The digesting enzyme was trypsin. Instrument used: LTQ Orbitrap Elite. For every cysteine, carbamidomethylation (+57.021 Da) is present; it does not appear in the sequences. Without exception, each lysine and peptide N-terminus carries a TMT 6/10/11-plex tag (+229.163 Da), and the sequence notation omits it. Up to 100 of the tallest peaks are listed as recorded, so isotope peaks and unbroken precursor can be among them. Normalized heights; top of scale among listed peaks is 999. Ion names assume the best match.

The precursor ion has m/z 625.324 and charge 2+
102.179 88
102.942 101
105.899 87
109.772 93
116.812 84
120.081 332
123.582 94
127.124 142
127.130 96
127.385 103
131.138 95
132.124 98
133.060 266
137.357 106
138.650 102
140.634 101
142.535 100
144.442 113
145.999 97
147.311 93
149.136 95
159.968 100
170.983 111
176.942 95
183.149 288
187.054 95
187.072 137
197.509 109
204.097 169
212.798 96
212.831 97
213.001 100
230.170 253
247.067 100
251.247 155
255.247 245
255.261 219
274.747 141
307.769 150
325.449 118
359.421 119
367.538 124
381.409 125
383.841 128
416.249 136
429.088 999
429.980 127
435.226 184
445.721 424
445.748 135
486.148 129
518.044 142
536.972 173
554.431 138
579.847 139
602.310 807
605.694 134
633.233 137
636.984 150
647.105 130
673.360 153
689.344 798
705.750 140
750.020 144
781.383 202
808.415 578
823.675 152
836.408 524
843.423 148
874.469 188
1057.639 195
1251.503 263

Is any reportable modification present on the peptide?
Negative.

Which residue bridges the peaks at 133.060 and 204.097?
Observed 71.037, residue mass 71.037, matched to alanine (A).

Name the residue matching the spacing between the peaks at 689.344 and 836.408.
Gap of 147.064 observed, consistent with residue mass 147.068 for phenylalanine (F).

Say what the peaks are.
133.060 = y(1), 204.097 = y(2), 416.249 = b(1), 602.310 = b(3), 689.344 = b(4), 836.408 = b(5), 187.072 = y(2)-NH3, 808.415 = a(5), 120.081 = immonium F, 230.170 = intact tag, 127.124 = tag reporter, 127.130 = tag reporter, 131.138 = tag reporter

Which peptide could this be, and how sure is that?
{"WADSFPIAN": 0.99}

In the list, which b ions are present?
b1, b3, b4 and b5.

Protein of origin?
Carbonic anhydrase (A0A3Q2G2H2), residues 16 to 24.

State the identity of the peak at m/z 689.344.
The ion b(4) accounts for m/z 689.344: the first 4 residues (WADS), charge 1+.

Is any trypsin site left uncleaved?
No, none.